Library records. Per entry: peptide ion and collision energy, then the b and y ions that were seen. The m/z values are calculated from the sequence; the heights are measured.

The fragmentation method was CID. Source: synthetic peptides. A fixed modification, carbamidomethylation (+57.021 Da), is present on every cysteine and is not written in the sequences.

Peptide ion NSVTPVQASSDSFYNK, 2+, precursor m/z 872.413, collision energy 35
```text
1342.63   999 (y12+)
1443.68   370 (y13+)
722.34   190 (y13++)
671.82   160 (y12++)
1018.45   160 (y9+)
947.41   150 (y8+)
402.20   130 (b4+)
1146.51   120 (y10+)
658.32   70 (y5+)
771.88   70 (y14++)
301.15   60 (b3+)
860.38   60 (y7+)
1086.51   50 (b11+)
773.35   40 (y6+)
797.42   40 (b8+)
424.22   30 (y3+)
571.29   30 (y4+)
726.38   30 (b7+)
815.39   30 (y15++)
1320.61   30 (b13+)
1483.67   30 (b14+)
598.32   20 (b6+)
1173.54   20 (b12+)
1245.57   20 (y11+)
1542.74   20 (y14+)
1597.71   20 (b15+)
```

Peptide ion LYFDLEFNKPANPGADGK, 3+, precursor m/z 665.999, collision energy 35
```text
860.42   999 (y16++)
786.89   140 (y15++)
608.31   110 (y12++)
826.41   90 (y9+)
544.27   80 (y6+)
729.35   80 (y8+)
277.15   70 (b2+)
658.32   50 (y7+)
781.38   50 (b6+)
941.95   50 (y17++)
413.71   40 (y9++)
534.78   40 (y11++)
652.33   30 (b5+)
539.25   20 (b4+)
896.93   20 (b16++)
390.20   10 (y4+)
424.22   10 (b3+)
477.75   10 (y10++)
585.80   10 (b9++)
634.32   10 (b10++)
672.83   10 (y13++)
928.45   10 (b7+)
1170.58   10 (b9+)
```

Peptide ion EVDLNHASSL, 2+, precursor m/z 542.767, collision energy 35
```text
477.22   999 (b9++)
219.13   969 (y2+)
856.42   716 (y8+)
628.30   686 (y6+)
866.40   641 (b8+)
428.71   477 (y8++)
514.26   253 (y5+)
478.25   239 (y9++)
229.12   209 (b2+)
741.39   194 (y7+)
306.17   149 (y3+)
953.43   149 (b9+)
377.20   119 (y4+)
371.20   104 (y7++)
779.37   104 (b7+)
457.23   75 (b4+)
708.33   75 (b6+)
344.15   60 (b3+)
433.70   60 (b8++)
257.63   30 (y5++)
314.66   30 (y6++)
571.27   15 (b5+)
```

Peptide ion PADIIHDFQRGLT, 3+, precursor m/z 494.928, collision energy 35
```text
693.36   999 (y12++)
657.84   899 (y11++)
455.23   619 (b8++)
381.69   370 (b7++)
446.27   340 (y4+)
682.36   300 (b12++)
836.43   260 (y7+)
721.40   210 (y6+)
324.18   190 (b6++)
487.25   180 (y8++)
574.33   170 (y5+)
600.33   160 (y10++)
543.79   150 (y9++)
625.82   150 (b11++)
397.21   110 (b4+)
284.12   100 (b3+)
510.29   100 (b5+)
287.67   80 (y5++)
169.10   50 (b2+)
647.35   40 (b6+)
973.48   40 (y8+)
597.31   30 (b10++)
361.20   20 (y6++)
418.72   20 (y7++)
519.26   20 (b9++)
762.38   20 (b7+)
909.45   20 (b8+)
233.15   10 (y2+)
```

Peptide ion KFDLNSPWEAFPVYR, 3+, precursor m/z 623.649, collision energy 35
```text
534.30   999 (y4+)
668.32   949 (b11++)
594.79   410 (b10++)
681.37   270 (y5+)
559.27   210 (b9++)
752.41   180 (y6+)
267.66   120 (y4++)
341.19   60 (y5++)
494.75   60 (b8++)
1188.57   60 (b10+)
582.80   50 (y9++)
705.36   50 (b6+)
881.45   50 (y7+)
683.33   40 (y11++)
797.39   40 (y13++)
1335.64   40 (b11+)
338.18   30 (y2+)
437.25   30 (y3+)
988.49   30 (b8+)
1117.53   30 (b9+)
441.23   20 (y7++)
504.28   20 (b4+)
716.85   20 (b12++)
766.38   20 (b13++)
847.91   10 (b14++)
870.92   10 (y14++)
```

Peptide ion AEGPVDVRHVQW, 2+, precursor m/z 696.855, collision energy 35
```text
594.81   999 (b11++)
596.81   789 (y10++)
1060.55   460 (b10+)
824.45   340 (y6+)
725.38   220 (y5+)
568.30   200 (y9++)
569.28   180 (y4+)
939.48   180 (y7+)
961.48   140 (b9+)
530.78   130 (b10++)
333.16   120 (y2+)
481.25   70 (b9++)
661.34   70 (y11++)
1192.62   50 (y10+)
668.33   40 (b7+)
432.22   30 (y3+)
454.23   30 (b5+)
470.24   20 (y7++)
1038.55   20 (y8+)
1135.60   10 (y9+)
```

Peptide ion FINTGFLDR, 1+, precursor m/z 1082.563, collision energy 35
```text
607.32   999 (y5+)
708.37   999 (y6+)
550.30   849 (y4+)
822.41   824 (y7+)
533.27   649 (b5+)
680.34   649 (b6+)
403.23   500 (y3+)
935.49   500 (y8+)
908.45   475 (b8+)
375.20   450 (b3+)
793.42   375 (b7+)
476.25   225 (b4+)
```

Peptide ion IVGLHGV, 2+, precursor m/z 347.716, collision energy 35
```text
482.27   999 (y5+)
213.16   370 (b2+)
581.34   80 (y6+)
270.18   30 (b3+)
312.17   10 (y3+)
```

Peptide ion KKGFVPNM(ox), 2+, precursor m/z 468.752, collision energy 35
```text
377.15   999 (y3+)
560.36   829 (b5+)
771.45   160 (b7+)
166.05   100 (y1+)
461.29   100 (b4+)
476.22   90 (y4+)
280.10   60 (y2+)
257.20   50 (b2+)
386.23   40 (b7++)
657.41   40 (b6+)
808.40   30 (y7+)
314.22   20 (b3+)
680.31   20 (y6+)
```

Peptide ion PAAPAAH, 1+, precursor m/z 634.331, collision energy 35
```text
479.26   999 (b6+)
395.20   909 (y4+)
466.24   230 (y5+)
408.22   170 (b5+)
240.13   160 (b3+)
227.11   80 (y2+)
337.19   60 (b4+)
537.28   60 (y6+)
298.15   20 (y3+)
```

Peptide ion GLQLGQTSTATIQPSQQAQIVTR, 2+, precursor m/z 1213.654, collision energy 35
```text
1127.62   999 (y10+)
1255.68   749 (y11+)
1128.60   639 (y21++)
1469.81   220 (y13+)
1299.69   180 (b13+)
1171.63   150 (b12+)
1368.76   120 (y12+)
1540.84   100 (y14+)
957.50   60 (b10+)
1728.92   60 (y16+)
815.47   50 (y7+)
1641.89   50 (y15+)
687.41   40 (y6+)
1058.55   40 (b11+)
1829.97   40 (y17+)
375.24   30 (y3+)
616.38   30 (y5+)
698.38   30 (b7+)
943.53   30 (y8+)
1064.57   30 (y20++)
488.32   20 (y4+)
886.46   20 (b9+)
1008.03   20 (y19++)
1030.56   20 (y9+)
1739.89   20 (b17+)
1810.93   20 (b18+)
469.28   10 (b5+)
597.34   10 (b6+)
979.52   10 (y18++)
1611.83   10 (b16+)
1938.99   10 (b19+)
```

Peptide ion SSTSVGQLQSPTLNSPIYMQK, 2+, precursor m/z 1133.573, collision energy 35
```text
1378.70   999 (y12+)
1291.67   979 (y11+)
1506.76   370 (y13+)
1619.85   300 (y14+)
980.49   290 (y8+)
779.41   240 (y6+)
866.44   240 (y7+)
1804.93   220 (y16+)
975.47   170 (b10+)
1093.57   160 (y9+)
1487.73   130 (b15+)
569.28   120 (y4+)
888.44   110 (b9+)
902.97   110 (y16++)
1400.70   110 (b14+)
1697.87   110 (b17+)
760.38   100 (b8+)
1286.66   90 (b13+)
1860.93   90 (b18+)
1046.54   70 (y19++)
1991.97   70 (b19+)
952.50   60 (y17++)
406.21   40 (y3+)
1194.62   40 (y10+)
647.30   30 (b7+)
682.36   30 (y5+)
1173.57   30 (b12+)
1747.90   30 (y15+)
689.86   20 (y12++)
874.46   20 (y15++)
1090.06   20 (y20++)
462.22   10 (b5+)
810.43   10 (y14++)
1584.79   10 (b16+)
```

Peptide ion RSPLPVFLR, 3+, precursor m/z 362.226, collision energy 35
```text
316.20   999 (y5++)
454.28   509 (b4+)
276.17   310 (b5++)
435.27   290 (y3+)
631.39   160 (y5+)
455.78   150 (b8++)
325.70   130 (b6++)
341.19   110 (b3+)
534.34   80 (y4+)
227.64   50 (b4++)
288.20   40 (y2+)
399.24   40 (b7++)
171.10   30 (b3++)
218.14   30 (y3++)
244.14   30 (b2+)
175.12   20 (y1+)
421.27   20 (y7++)
650.40   20 (b6+)
```

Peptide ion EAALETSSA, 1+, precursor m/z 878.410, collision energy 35
```text
789.36   999 (b8+)
702.33   774 (b7+)
615.30   661 (b6+)
514.25   506 (b5+)
607.29   281 (y6+)
494.21   253 (y5+)
678.33   211 (y7+)
385.21   155 (b4+)
365.17   98 (y4+)
272.12   28 (b3+)
749.37   14 (y8+)
```